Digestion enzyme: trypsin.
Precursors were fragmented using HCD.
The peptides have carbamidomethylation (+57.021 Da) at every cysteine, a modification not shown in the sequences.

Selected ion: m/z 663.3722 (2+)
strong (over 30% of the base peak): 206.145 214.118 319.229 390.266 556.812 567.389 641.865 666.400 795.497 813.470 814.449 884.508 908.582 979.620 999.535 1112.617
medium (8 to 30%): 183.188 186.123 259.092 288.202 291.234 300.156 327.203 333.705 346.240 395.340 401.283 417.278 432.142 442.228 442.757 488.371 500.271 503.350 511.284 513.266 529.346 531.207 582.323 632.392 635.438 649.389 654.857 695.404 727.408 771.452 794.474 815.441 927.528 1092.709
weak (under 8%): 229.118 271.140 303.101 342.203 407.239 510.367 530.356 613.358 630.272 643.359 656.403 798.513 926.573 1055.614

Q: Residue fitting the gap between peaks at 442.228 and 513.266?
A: The interval measures 71.038 and matches alanine (A), residue mass 71.037.

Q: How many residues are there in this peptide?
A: The peptide is 11 residues long.

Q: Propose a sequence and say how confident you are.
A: (carb)-GIIDAFHQIIR (99%)

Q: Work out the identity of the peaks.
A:
288.20  y(2)
401.28  y(3)
529.35  y(4)
666.40  y(5)
333.71  y(5)^2
813.47  y(6)
407.24  y(6)^2
884.51  y(7)
442.76  y(7)^2
999.54  y(8)
500.27  y(8)^2
1112.62  y(9)
556.81  y(9)^2
613.36  y(10)^2
214.12  b(2)
327.20  b(3)
442.23  b(4)
513.27  b(5)
186.12  a(2)
654.86  precursor-17^2
229.12  internal ID
300.16  internal IDA
342.20  internal IID